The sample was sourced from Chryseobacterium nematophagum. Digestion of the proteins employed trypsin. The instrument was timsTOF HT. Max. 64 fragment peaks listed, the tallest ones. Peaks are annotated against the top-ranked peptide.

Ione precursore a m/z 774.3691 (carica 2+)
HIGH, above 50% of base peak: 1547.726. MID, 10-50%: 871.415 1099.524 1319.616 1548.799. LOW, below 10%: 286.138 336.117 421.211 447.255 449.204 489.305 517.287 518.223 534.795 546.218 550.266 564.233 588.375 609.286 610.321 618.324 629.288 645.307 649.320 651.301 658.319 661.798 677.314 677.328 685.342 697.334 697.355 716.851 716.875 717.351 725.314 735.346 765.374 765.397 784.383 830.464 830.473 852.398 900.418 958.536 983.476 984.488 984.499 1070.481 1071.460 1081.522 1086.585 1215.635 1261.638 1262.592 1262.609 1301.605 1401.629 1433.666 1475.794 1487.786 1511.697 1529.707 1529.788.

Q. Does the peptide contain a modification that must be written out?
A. Yes. The peptide carries the following: deamidation on N13.

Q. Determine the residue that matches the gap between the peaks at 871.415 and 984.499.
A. Between the peaks lies a gap of 113.084, matching leucine or isoleucine (L/I), for which the residue mass is 113.084.

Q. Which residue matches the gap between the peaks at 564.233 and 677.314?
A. The separation is 113.081, consistent with leucine or isoleucine (L/I) at residue mass 113.084.

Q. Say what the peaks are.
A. [(447.255, "y4"), (610.321, "y5 +Y"), (697.355, "y6 +S"), (784.383, "y7 +S"), (871.415, "y8 +S"), (984.499, "y9 +I"), (1099.524, "y10 +D"), (550.266, "y10(2+)"), (1262.592, "y11 +Y"), (1319.616, "y12 +G"), (716.851, "y13(2+) +L"), (286.138, "b3 +DLG"), (449.204, "b4 +Y"), (564.233, "b5 +D"), (677.314, "b6 +I"), (1401.629, "b13"), (1081.522, "y10-H2O"), (1301.605, "y12-H2O"), (651.301, "y12-H2O(2+)"), (546.218, "b5-H2O"), (421.211, "a4"), (649.320, "a6"), (1547.726, "p"), (336.117, "GYD internal"), (717.351, "y13(2+) isotope")]

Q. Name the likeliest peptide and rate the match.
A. {"DLGYDISSSYGKN[Deamidated]K": 0.95}

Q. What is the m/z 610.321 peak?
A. m/z 610.321 is due to y5, that is, the last 5 residues (YGKNK), charge 1+.

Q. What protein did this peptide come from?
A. Aerolysin family beta-barrel pore-forming toxin (D1632_08630, A0A3M7LCF7), residues 89 to 102.